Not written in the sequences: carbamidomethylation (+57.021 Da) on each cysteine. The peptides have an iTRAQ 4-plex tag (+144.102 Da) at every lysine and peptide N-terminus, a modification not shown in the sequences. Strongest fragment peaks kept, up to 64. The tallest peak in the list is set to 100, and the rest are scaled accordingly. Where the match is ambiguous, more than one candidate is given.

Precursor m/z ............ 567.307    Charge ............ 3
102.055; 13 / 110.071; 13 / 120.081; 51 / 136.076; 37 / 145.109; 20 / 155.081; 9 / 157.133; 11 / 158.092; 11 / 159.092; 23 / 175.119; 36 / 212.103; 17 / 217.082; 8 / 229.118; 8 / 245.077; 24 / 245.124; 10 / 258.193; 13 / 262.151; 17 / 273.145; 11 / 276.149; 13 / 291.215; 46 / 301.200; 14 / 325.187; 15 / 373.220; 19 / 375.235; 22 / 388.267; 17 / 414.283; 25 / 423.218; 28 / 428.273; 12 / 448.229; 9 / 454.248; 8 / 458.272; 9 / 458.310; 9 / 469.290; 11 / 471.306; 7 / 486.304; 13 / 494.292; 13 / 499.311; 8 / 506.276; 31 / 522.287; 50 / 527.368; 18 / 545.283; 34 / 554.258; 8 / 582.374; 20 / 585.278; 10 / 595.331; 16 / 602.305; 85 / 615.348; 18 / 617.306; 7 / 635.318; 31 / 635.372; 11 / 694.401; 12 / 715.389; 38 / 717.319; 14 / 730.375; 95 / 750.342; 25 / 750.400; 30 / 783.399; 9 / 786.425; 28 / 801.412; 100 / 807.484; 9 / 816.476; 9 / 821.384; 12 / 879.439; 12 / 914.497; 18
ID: IDLEDALALGPSWR, 98%
Chemical formula: C74[13C]3H122N19[15N]O23
Calculated monoisotopic mass: 1698.9063 Da
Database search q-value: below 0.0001
Taxon: Mus musculus
Residues the ladder does not order: S12-W13
Assigned peaks: E immonium (102.055), cleaved tag (145.109), internal-GP (155.081), y1-NH3 (158.092), W immonium (159.092), y1 (175.119), internal-ED-CO (217.082), internal-DL (229.118), internal-ED (245.077), b1 (258.193), y4(2+) (273.145), b2 (373.220), y3 (448.229), a3 (458.310), b3 (486.304), y4 (545.283), y5-NH3 (585.278), y5 (602.305), b4 (615.348), y6 (715.389), b5 (730.375), b6-H2O (783.399), y7 (786.425), b6 (801.412), b7 (914.497)

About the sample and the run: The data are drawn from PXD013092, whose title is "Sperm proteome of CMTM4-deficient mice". The sample analysed here came from Mus musculus. enzyme=trypsin. Data acquired on Q Exactive.